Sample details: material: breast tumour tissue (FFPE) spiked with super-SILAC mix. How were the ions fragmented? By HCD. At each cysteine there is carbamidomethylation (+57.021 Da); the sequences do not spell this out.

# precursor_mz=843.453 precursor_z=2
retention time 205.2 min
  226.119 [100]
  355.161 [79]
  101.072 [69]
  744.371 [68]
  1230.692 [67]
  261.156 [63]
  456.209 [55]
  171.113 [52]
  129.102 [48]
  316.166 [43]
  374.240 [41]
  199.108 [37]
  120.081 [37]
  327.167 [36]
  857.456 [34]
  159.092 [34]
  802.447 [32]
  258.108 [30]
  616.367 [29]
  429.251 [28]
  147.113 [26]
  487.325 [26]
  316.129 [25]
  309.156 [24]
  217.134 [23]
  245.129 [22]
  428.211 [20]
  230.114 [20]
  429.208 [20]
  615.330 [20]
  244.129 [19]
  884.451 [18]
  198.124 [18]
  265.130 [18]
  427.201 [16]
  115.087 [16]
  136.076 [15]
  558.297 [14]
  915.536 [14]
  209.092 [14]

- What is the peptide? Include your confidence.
  TPQEPFALWEILNK, secure

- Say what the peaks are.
  101.072	Q immonium
120.081	F immonium
129.102	y1-H2O
147.113	y1
159.092	W immonium
171.113	a2
198.124	int PQ-CO
199.108	b2
217.134	int PF-CO
226.119	int PQ
230.114	int QE-CO
244.129	y2-NH3
245.129	int PF
258.108	int QE
261.156	y2
309.156	b3-H2O
316.129	int WE
316.166	int PFA
327.167	b3
355.161	int PQE
374.240	y3
428.211	a4
429.251	int PFAL
456.209	b4
487.325	y4
615.330	int PFALW
616.367	y5
744.371	int PFALWE
802.447	y6
884.451	b8
915.536	y7
1230.692	y10

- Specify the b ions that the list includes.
  b2, b3, b4 and b8.

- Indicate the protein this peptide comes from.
  Collagen alpha-1(XIV) chain (COL14A1, Q05707), residues 1298 to 1311.